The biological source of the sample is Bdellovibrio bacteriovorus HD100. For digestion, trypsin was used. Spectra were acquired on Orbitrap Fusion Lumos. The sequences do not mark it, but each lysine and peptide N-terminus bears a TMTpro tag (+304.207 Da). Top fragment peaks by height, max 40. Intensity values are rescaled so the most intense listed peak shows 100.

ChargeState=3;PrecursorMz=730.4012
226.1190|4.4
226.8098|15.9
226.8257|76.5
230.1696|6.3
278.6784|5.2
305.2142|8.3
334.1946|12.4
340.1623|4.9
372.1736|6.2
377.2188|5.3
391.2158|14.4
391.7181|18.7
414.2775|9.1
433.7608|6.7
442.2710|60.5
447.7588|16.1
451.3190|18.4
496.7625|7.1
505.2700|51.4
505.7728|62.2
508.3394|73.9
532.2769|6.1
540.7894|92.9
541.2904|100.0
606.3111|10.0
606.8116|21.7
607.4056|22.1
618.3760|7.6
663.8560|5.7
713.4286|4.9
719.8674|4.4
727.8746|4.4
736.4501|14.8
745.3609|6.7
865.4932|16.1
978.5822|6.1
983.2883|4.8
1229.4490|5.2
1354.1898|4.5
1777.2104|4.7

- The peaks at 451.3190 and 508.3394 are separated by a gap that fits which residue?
  Between the peaks lies a gap of 57.0204, matching glycine (G), for which the residue mass is 57.0215.

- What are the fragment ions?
  y1 at 451.3190, y2 at 508.3394, y3 at 607.4056, y4 at 736.4501, y5 at 865.4932, y6 at 978.5822, b1 at 442.2710, b3^2+ at 334.1946, b4^2+ at 391.2158, b5^2+ at 447.7588, b6^2+ at 505.2700, b7^2+ at 540.7894, b8^2+ at 606.3111, b6-17^2+ at 496.7625, b7-17^2+ at 532.2769, a1 at 414.2775, internal-PQ at 226.1190, internal-PQN at 340.1623, internal-IEE at 372.1736, intact tag at 305.2142, b6^2+ M+1 at 505.7728, b7^2+ M+1 at 541.2904

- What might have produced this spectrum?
  HPQNLDAMIEEVGK - 99%

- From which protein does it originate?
  Putative hydrolase (catD, Q6MPE5), residues 40 to 53.

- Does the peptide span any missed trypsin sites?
  Count: 0.

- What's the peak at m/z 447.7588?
  m/z 447.7588 is identified as b5^2+, representing the first 5 residues (HPQNL), charge 2+.

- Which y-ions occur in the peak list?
  y1, y2, y3, y4, y5 and y6.